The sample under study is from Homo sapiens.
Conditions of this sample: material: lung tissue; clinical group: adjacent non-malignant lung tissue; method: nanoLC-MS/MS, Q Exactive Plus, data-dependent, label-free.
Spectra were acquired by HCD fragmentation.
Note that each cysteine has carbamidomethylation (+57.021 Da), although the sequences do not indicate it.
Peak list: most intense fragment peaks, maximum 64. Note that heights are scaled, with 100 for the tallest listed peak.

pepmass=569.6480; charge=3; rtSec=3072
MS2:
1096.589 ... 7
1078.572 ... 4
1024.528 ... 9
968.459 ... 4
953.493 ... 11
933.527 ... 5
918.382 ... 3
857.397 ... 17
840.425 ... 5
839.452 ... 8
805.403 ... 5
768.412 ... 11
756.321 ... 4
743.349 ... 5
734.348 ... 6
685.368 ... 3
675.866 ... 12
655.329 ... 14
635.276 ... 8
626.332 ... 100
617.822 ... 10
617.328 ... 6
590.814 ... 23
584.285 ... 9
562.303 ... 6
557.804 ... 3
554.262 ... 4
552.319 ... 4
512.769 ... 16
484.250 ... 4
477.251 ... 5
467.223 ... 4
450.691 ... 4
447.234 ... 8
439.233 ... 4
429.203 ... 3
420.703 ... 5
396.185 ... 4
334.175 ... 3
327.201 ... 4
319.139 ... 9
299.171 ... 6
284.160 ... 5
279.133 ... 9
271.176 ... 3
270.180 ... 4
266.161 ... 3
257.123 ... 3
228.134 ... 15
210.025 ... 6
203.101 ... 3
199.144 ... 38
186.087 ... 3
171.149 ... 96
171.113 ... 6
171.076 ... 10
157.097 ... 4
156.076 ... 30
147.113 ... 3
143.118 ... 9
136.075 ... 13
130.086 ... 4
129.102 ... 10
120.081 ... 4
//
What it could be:
#1 Q[Deamidated]KVVAGVANALAHKYH - 0.95
Calculated monoisotopic mass: 1705.9264 Da; Mass error: -2.5 ppm; Matched intensity: 74%; Precursor neutral mass: 1705.922 Da
Peaks accounted for:
mz,ion
129.102,internal-GV-CO
136.075,Imm-Y
143.118,internal-VA-CO
156.076,y1
157.097,internal-GV
171.113,internal-VA
171.149,internal-VV-CO
186.087,internal-AN
199.144,internal-VV
228.134,internal-VAG
257.123,internal-ANA
266.161,internal-HK
270.180,internal-VVA
284.160,b6-NH3 2+
299.171,internal-NAL
319.139,y2
327.201,internal-VVAG
447.234,y3
477.251,y8 2+
512.769,y9 2+
562.303,y10 2+
590.814,y11 2+
617.822,y12-NH3 2+
626.332,y12 2+
655.329,y5
675.866,y13 2+
768.412,y6
839.452,y7
953.493,y8
1024.528,y9